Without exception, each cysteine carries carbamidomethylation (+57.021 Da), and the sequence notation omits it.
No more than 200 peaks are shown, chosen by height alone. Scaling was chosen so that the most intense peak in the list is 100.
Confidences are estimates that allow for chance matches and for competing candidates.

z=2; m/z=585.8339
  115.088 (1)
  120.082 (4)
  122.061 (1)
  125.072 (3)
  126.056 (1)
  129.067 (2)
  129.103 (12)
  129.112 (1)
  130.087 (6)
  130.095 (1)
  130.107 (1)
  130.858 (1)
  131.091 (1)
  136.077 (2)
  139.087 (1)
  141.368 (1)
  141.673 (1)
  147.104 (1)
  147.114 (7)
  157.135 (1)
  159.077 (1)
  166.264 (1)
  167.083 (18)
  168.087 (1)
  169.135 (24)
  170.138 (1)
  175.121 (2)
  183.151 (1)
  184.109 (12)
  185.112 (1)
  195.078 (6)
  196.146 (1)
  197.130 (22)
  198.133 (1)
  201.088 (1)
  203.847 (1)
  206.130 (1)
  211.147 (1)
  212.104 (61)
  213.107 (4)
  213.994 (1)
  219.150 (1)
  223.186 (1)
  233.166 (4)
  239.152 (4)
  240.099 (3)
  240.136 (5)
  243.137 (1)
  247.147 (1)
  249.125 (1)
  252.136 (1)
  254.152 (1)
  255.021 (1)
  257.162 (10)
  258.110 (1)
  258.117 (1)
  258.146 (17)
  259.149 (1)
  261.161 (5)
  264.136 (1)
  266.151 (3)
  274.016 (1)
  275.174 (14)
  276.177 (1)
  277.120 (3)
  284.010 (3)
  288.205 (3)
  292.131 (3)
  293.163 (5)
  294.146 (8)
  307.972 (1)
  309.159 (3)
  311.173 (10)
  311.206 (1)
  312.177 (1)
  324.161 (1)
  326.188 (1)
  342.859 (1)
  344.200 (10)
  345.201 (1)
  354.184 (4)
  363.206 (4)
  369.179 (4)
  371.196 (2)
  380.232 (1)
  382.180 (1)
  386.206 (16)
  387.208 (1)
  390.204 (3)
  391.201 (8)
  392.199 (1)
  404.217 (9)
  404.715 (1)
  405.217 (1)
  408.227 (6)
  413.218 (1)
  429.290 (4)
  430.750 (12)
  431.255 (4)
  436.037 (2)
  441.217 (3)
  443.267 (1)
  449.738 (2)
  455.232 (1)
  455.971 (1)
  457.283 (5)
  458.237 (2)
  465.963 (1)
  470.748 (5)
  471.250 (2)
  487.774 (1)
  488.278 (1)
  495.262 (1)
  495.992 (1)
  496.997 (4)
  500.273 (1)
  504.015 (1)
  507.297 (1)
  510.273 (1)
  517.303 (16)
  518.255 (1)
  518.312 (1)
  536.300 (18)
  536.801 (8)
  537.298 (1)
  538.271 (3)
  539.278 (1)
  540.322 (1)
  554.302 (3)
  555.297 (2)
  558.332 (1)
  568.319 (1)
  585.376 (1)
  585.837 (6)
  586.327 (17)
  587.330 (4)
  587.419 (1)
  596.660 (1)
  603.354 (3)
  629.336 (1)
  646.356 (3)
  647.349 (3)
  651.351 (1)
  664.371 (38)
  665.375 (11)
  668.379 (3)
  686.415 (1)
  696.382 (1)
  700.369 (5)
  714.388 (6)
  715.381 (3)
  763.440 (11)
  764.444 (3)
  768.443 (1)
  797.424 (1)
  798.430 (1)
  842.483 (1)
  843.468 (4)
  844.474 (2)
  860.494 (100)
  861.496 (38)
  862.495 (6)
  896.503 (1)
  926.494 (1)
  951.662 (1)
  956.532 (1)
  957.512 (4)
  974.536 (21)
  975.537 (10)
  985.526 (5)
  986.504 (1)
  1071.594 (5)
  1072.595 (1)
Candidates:
* VPNPVFLEQK - near certain, 99%
Theoretical neutral mass: 1169.6445 Da
Protein match: Lanosterol 14-alpha demethylase (CYP51A1, Q16850)
Precursor neutral mass: 1169.653 Da
Stretches of unproven order: none
Fragment annotation: 860.49 y7, 212.10 int PN, 861.50 y7 M+1, 664.37 y5, 169.14 a2, 197.13 b2, 974.54 y8, 536.30 y9^2, 258.15 y2-17, 586.33 int PVFLE, 517.30 y4, 386.21 y3-18, 275.17 y2, 184.11 int PN-28, 129.10 y1-18, 430.75 y7^2, 665.38 y5 M+1, 763.44 y6, 975.54 y8 M+1, 344.20 int PVF, 311.17 b3, 257.16 y2-18, 404.22 y3, 391.20 b4-17, 294.15 b3-17, 536.80 y9^2 M+1, 147.11 y1, 130.09 y1-17, 714.39 int PVFLEQ, 862.50 y7 M+2, 408.23 b4, 585.84 precursor^2, 457.28 int PVFL, 293.16 b3-18, 1071.59 y9, 261.16 int FL, 120.08 imm. F, 213.11 int PN M+1, 233.17 int FL-28, 843.47 y7-17, 587.33 int PVFLE M+1, 431.26 y7^2 M+1, 957.51 y8-17, 764.44 y6 M+1, 647.35 y5-17, 646.36 y5-18, 309.16 int PNP, 390.20 int FLE, 240.10 int EQ-18, 668.38 int PNPVFL, 555.30 int PNPVF, 371.20 int LEQ, 844.47 y7-17 M+1, 1072.60 y9 M+1, 956.53 y8-18, 170.14 a2 M+1, 312.18 b3 M+1, 518.31 y4 M+1, 258.11 int EQ, 276.18 y2 M+1, 842.48 y7-18, 405.22 y3 M+1, 259.15 y2-17 M+1, 487.77 y8^2, 198.13 b2 M+1, 500.27 y4-17, 507.30 b5, 380.23 a4, 345.20 int PVF M+1, 219.15 int VF-28, 896.50 b8, 537.30 y9^2 M+2, 243.14 int LE, 387.21 y3-18 M+1, 247.15 int VF, 185.11 int PN-28 M+1

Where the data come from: Organism of origin: Homo sapiens. Fragmentation used: HCD.